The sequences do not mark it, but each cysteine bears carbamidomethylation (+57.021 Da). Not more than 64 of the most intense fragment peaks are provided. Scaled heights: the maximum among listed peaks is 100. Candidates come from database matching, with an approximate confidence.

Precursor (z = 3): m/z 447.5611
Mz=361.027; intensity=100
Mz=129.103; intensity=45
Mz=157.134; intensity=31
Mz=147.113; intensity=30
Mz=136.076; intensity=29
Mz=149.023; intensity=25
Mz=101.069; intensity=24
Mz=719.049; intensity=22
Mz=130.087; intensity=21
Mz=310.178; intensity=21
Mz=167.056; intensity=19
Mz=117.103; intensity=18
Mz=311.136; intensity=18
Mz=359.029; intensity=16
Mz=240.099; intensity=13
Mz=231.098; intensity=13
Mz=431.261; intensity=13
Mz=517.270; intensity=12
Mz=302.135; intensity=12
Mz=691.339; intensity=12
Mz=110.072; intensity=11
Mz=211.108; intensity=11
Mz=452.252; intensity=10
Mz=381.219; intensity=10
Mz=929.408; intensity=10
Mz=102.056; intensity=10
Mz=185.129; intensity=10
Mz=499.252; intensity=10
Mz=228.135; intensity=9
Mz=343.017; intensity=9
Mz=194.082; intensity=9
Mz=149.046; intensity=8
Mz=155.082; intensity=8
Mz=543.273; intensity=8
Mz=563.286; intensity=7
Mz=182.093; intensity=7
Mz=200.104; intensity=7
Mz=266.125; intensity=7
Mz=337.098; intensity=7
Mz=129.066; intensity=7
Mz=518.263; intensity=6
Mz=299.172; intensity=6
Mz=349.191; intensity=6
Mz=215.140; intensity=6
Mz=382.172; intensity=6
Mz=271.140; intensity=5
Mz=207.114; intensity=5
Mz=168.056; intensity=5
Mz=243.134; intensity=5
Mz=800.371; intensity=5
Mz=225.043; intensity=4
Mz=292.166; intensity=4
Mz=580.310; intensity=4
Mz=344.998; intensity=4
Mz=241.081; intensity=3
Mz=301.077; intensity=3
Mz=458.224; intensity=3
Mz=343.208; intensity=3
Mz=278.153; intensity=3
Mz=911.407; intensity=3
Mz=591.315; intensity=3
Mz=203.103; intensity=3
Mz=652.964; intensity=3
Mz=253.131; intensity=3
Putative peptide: VQALEEQGHAMK (almost certain)
Modified residues: none | Monoisotopic mass: 1339.6554 Da | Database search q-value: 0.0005 | Neutral mass: 1339.661 Da
What each peak is:
* 129.10 = y1-H2O+
* 147.11 = y1+
* 130.09 = y1-NH3+
* 110.07 = immonium H
* 211.11 = b2-NH3+
* 929.41 = y8+
* 102.06 = immonium E
* 228.14 = b2+
* 543.27 = y5+
* 299.17 = b3+
* 349.19 = y3+
* 800.37 = y7+
* 278.15 = y2+
* 911.41 = y8-H2O+

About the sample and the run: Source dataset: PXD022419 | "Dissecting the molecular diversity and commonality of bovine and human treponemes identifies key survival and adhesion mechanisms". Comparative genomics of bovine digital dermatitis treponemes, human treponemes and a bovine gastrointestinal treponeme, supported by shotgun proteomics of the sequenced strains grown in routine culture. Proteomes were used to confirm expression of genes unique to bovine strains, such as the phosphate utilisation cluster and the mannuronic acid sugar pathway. Conditions of this sample: material: cell pellet. Digestion was done with trypsin. Mass spectrometer used: Q Exactive.